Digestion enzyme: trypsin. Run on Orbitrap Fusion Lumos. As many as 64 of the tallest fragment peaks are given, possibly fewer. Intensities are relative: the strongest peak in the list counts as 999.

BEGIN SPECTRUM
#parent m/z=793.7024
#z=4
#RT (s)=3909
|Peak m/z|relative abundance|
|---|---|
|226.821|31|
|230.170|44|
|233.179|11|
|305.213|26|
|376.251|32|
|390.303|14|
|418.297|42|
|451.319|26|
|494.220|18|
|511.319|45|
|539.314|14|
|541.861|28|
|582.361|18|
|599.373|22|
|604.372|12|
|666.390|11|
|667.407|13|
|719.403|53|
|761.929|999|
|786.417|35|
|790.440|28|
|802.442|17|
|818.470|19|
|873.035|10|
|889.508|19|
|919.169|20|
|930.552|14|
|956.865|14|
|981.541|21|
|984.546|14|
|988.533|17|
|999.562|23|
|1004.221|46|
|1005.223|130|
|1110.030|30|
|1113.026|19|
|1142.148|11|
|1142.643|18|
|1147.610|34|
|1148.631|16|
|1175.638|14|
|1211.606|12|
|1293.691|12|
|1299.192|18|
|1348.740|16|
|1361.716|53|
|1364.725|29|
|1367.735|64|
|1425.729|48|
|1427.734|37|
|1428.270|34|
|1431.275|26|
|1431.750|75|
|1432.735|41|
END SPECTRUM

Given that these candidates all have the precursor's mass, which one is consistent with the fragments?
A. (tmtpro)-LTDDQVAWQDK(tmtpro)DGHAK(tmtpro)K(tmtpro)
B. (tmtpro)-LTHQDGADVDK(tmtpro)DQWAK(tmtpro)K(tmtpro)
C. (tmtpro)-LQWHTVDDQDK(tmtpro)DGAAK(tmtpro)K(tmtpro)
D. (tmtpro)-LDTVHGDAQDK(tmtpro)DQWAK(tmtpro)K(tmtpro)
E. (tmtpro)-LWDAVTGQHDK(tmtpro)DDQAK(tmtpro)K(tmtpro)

Option: E; peptide: (tmtpro)-LWDAVTGQHDK(tmtpro)DDQAK(tmtpro)K(tmtpro).

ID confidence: almost certain
Identified fragments: cleaved tag 305.213, a1 390.303, b1 418.297, y1 451.319, y4(2+) 541.861, y7(3+) 582.361, y5(2+) 599.373, b2 604.372, y9(3+) 666.390, b3 719.403, b4 790.440, y14(3+) 818.470, y7(2+) 873.035, b5 889.508, y8(2+) 930.552, y12(2+) 1142.148, y12(2+)+i 1142.643, b8 1175.638